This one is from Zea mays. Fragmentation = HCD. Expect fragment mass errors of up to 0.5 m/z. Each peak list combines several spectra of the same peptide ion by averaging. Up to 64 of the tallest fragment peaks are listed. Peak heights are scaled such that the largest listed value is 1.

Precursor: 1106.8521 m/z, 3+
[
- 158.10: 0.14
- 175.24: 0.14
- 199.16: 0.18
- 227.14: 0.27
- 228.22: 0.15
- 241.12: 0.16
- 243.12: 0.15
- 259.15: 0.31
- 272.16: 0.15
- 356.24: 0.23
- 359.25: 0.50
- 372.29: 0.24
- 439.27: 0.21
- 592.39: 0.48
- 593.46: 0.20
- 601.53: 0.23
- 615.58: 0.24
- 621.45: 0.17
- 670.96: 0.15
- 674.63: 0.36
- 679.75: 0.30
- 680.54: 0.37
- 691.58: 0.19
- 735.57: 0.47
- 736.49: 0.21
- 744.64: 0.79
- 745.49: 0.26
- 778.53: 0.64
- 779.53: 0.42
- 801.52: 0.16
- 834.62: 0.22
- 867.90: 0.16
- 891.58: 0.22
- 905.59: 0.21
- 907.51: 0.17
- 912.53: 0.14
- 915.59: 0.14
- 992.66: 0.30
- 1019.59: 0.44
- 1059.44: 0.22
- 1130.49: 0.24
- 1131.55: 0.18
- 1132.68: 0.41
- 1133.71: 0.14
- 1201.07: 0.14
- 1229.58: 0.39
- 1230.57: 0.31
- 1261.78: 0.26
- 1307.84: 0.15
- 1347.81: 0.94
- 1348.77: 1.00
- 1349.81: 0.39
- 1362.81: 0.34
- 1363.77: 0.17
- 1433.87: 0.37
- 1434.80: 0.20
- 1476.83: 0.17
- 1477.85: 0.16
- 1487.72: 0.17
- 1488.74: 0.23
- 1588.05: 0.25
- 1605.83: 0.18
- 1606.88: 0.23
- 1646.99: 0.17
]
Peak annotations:
158.10,a2
259.15,a3
592.39,y6
593.46,y6 M+1
615.58,b11(2+)
674.63,y13(2+)
679.75,b12(2+)
691.58,y7
744.64,b13(2+)
778.53,y8
891.58,y9
912.53,b8
992.66,y10
1059.44,b9
1130.49,b10
1131.55,b10 M+1
1229.58,b11
1230.57,b11 M+1
1347.81,y13
1348.77,y13 M+1
1476.83,y14
1477.85,y14 M+1
1487.72,b13
1605.83,y15
Potential peptides: {"NATEETHEM(ox)AVEELIEEPEETISVSSTGLK": 0.90}
Mods: oxidation on M9
Share of listed intensity explained: 46%
Backbone bonds with an ion: 14 of 29
Order not fixed by the main ion series: N1-E8, P18-E20, S25-K30